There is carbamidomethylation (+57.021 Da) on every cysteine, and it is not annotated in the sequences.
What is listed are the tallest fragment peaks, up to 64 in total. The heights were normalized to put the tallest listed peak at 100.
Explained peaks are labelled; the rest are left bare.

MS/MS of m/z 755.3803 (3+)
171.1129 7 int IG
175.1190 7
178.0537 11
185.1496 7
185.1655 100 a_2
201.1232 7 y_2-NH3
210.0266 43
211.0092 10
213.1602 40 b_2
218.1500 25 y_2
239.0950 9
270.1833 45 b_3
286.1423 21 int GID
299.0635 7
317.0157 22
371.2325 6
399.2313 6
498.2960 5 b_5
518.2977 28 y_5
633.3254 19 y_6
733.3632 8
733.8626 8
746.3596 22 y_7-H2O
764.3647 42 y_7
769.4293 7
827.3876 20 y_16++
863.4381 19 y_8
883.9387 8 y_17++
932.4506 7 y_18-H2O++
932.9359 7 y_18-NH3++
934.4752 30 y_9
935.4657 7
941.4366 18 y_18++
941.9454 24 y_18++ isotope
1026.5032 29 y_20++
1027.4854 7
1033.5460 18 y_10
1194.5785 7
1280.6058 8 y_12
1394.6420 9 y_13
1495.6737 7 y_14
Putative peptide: VIGIDLGTTNSCVAVMDGKDAK [near certain]
PTMs: only the fixed ones | Molecular formula: C94H162N26O34S2 | Calculated mass: 2263.1188 Da | Error: +0.1 ppm | Share of listed intensity explained: 77% | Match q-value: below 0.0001 | Residues the ladder does not order: V1-I2, G7-T8, S11-C12, G18-D20, A21-K22

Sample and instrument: Enzyme used for proteolysis: trypsin. Which instrument? Q Exactive.